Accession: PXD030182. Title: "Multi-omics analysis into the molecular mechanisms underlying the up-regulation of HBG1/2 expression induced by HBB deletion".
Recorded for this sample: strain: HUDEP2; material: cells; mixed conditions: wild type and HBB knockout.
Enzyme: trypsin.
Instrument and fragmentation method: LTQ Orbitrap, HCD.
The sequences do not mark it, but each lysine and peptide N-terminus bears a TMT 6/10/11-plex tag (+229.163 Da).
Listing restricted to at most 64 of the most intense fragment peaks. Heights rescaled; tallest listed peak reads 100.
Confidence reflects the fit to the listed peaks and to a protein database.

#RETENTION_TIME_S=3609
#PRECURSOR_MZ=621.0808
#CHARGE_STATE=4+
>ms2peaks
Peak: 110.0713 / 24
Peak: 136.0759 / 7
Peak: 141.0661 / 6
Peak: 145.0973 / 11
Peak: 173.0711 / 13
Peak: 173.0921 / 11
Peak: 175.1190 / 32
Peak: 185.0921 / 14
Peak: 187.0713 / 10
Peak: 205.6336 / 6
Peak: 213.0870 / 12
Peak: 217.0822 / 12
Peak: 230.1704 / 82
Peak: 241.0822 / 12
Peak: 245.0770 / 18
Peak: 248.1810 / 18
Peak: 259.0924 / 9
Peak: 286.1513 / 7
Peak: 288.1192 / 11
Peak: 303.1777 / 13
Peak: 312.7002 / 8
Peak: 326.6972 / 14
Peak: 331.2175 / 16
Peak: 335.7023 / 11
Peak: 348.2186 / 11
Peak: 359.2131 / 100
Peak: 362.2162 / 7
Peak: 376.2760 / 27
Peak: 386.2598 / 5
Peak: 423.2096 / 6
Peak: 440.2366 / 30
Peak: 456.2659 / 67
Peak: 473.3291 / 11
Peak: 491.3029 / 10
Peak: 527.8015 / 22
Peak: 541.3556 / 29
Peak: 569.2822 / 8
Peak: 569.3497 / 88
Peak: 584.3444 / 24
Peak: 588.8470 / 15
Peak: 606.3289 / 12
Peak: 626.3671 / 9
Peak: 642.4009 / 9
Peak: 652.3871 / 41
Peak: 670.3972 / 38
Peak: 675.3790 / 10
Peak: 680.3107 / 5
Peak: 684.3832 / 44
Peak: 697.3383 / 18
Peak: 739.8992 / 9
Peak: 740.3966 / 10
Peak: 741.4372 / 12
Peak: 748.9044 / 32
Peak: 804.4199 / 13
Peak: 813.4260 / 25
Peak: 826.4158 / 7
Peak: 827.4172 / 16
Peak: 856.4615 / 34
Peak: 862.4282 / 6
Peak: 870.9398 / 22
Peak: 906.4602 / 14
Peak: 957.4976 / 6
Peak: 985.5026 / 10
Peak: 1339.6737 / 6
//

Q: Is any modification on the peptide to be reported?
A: None to report.

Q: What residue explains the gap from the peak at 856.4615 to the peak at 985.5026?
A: Gap: 129.0411 | Match: glutamate (E) | Residue mass: 129.0426

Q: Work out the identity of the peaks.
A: 175.1190 y1, 303.1777 y2, 440.2366 y3, 569.2822 y4, 697.3383 y5, 527.8015 y6 2+, 584.3444 y7 2+, 684.3832 y9 2+, 748.9044 y10 2+, 813.4260 y11 2+, 870.9398 y12 2+, 906.4602 y13 2+, 359.2131 b1, 456.2659 b2, 569.3497 b3, 670.3972 b4, 741.4372 b5, 856.4615 b6, 985.5026 b7, 286.1513 y2-NH3, 423.2096 y3-NH3, 680.3107 y5-NH3, 675.3790 y9-H2O 2+, 739.8992 y10-H2O 2+, 740.3966 y10-NH3 2+, 804.4199 y11-H2O 2+, 862.4282 y12-NH3 2+, 652.3871 b4-H2O, 331.2175 a1, 541.3556 a3, 642.4009 a4, 145.0973 TA-CO internal, 173.0921 TA internal, 187.0713 AD internal, 217.0822 DE-CO internal, 241.0822 EE-H2O internal, 245.0770 DE internal, 259.0924 EE internal, 288.1192 TAD internal, 110.0713 imm. H, 230.1704 intact tag

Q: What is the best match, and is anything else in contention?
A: EPLTADEEEALKQEHQR
Confidence in the match: near certain, 99%
Other candidates: n/a

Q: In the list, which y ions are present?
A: y1, y2, y3, y4, y5, y6, y7, y9, y10, y11, y12 and y13.